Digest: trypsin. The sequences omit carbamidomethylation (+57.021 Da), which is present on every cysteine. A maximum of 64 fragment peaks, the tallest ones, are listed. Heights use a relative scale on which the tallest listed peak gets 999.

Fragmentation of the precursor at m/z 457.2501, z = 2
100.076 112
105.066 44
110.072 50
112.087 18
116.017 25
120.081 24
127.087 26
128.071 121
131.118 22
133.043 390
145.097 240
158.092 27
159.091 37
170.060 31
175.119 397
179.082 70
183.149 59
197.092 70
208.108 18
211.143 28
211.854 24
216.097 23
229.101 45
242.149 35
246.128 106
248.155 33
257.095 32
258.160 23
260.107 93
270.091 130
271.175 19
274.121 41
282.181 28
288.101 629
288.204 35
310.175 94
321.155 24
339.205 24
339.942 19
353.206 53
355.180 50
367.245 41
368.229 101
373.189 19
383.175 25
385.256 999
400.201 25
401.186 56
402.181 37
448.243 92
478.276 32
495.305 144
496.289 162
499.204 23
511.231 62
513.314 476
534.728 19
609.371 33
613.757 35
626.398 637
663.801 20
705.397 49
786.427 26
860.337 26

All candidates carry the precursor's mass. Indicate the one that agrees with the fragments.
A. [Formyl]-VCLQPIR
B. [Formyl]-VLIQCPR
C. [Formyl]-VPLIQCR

Chosen: A ([Formyl]-VCLQPIR). Totals of matched b and y ions: 9 for A, 3 for B and 3 for C.

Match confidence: probable, 90%
What each peak is:
- 100.08: a(1)
- 112.09: Imm-R-17
- 128.07: b(1)
- 133.04: Imm-C(cam)
- 158.09: y(1)-17
- 175.12: y(1)
- 183.15: int(PI-28)
- 211.14: int(PI)
- 242.15: int(LQ)
- 246.13: int(CL-28)
- 260.11: a(2)
- 270.09: b(2)-18
- 271.18: y(2)-17
- 274.12: int(CL)
- 288.10: b(2)
- 288.20: y(2)
- 339.21: int(LQP)
- 367.25: y(3)-18
- 368.23: y(3)-17
- 373.19: a(3)
- 383.18: b(3)-18
- 385.26: y(3)
- 401.19: b(3)
- 402.18: int(CLQ)
- 448.24: parent-18^2
- 495.31: y(4)-18
- 496.29: y(4)-17
- 511.23: b(4)-18
- 513.31: y(4)
- 609.37: y(5)-17
- 626.40: y(5)
- 786.43: y(6)